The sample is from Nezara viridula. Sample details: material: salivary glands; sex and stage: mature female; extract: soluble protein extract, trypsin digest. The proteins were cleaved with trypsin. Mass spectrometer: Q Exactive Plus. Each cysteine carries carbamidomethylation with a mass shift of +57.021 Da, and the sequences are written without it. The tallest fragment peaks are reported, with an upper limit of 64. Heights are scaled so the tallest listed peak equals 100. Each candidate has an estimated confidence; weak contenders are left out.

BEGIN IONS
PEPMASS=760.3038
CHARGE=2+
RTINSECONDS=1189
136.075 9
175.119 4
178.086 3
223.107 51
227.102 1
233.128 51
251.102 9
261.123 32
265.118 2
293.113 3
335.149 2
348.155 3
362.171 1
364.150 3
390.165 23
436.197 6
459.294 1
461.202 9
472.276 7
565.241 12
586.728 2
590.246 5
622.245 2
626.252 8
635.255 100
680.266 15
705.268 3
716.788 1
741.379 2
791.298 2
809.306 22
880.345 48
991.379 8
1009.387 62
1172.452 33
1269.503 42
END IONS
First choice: SYPYEAEDETCR
Posterior probability: 0.99
Formula: C63H90N16O26S; Monoisotopic mass: 1518.5933 Da; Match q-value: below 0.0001; Protein: Cathepsin L (NEZAVI_LOCUS3115, A0A9P0E5W9); Residues: 205-216; Residues the ladder does not order: none
What each peak is:
175.119: y1
335.149: y2
436.197: y3
565.241: y4
680.266: y5
809.306: y6
880.345: y7
1009.387: y8
1172.452: y9
586.728: y9²⁺
1269.503: y10
635.255: y10²⁺
716.788: y11²⁺
251.102: b2
348.155: b3
791.298: y6-H2O
991.379: y8-H2O
626.252: y10-H2O²⁺
622.245: b5-H2O
223.107: a2
233.128: YP-CO internal
261.123: YP internal
265.118: YE-CO internal
293.113: YE internal
364.150: YEA internal
390.165: PYE internal
461.202: PYEA internal
590.246: PYEAE internal
705.268: PYEAED internal
136.075: Y immonium